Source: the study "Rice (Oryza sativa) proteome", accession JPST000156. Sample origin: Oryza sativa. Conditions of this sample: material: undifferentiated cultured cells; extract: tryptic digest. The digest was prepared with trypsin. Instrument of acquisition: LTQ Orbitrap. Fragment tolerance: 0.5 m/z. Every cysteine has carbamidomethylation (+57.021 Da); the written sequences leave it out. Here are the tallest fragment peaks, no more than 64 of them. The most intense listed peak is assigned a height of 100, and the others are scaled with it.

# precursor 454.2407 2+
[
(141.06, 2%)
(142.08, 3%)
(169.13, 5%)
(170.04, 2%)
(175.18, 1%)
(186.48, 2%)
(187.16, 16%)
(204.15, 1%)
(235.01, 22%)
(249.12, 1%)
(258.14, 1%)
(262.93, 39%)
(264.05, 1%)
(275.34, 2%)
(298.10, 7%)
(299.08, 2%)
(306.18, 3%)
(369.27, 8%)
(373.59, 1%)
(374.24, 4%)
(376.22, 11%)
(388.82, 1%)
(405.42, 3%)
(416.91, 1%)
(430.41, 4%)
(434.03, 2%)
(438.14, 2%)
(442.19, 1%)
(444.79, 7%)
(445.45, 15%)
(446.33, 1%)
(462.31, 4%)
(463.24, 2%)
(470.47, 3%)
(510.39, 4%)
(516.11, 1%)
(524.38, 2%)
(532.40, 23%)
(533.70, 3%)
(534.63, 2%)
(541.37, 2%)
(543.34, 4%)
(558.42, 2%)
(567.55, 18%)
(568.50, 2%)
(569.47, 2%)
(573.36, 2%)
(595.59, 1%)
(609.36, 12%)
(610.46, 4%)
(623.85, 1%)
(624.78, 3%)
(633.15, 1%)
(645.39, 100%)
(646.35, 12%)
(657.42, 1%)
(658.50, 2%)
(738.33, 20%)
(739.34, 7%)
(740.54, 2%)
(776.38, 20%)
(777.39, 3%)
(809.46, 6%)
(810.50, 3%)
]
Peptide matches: {"MMLSAVAGK": "secure"}
Modifications: none | Theoretical neutral mass: 906.4667 Da | Matched intensity: 56% | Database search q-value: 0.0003 | Neutral mass: 906.467 Da
Annotation: y2-NH3 = 187.16 | a2 = 235.01 | b2 = 262.93 | y3 = 275.34 | y4 = 374.24 | b3 = 376.22 | y6 = 532.40 | y7 = 645.39 | y7 isotope = 646.35 | y8 = 776.38 | y8 isotope = 777.39